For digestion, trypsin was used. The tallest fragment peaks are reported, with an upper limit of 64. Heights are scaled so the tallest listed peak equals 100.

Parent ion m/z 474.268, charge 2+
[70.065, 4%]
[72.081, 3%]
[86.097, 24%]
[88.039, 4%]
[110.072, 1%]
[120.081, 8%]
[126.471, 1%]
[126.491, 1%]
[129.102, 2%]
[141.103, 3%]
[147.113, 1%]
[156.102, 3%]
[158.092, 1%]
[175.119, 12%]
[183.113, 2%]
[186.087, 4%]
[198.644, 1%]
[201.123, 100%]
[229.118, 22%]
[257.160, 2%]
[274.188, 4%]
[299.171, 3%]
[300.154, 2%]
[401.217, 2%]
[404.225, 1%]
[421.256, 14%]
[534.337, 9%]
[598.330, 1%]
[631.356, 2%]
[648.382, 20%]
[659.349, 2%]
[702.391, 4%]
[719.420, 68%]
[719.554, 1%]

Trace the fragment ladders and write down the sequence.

Charge 2+ and m/z 474.268 put the neutral mass of the precursor at 946.521 Da.

For the y series, read from the C-terminus and start from water plus a proton (19.018):
y1 175.119: +156.101 = R
y2 274.188: +99.069 = V
y3 421.256: +147.068 = F
y4 534.337: +113.081 = L/I
y5 648.382: +114.045 = N
y6 719.420: +71.038 = A
MH+ - last y ion: 228.11 = a gap that could be D + L/I, or E + V, or M + P

b ladder from the N-terminus, baseline proton = 1.007:
b2 229.118: +228.111 = a gap that could be D + L/I, or E + V, or M + P
b3 300.154: +71.036 = A

These singly charged ions give only part of the sequence: {228.111}ANLFVR. L = Leu or Ile.

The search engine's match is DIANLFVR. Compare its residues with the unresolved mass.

The gap of 228.111 is DI, calculated 228.111.
Whole peptide: calculated 946.524 Da, measured 946.521.

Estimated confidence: confident, 99%
Peak annotations:
  201.123 a2
  719.420 y6
  86.097 immonium L/I
  229.118 b2
  648.382 y5
  421.256 y3
  175.119 y1
  534.337 y4
  120.081 immonium F
  274.188 y2
  702.391 y6-NH3
  186.087 int AN
  88.039 a1
  299.171 int IAN
  72.081 immonium V
  300.154 b3
  631.356 y5-NH3
  257.160 y2-NH3
  158.092 y1-NH3
  404.225 y3-NH3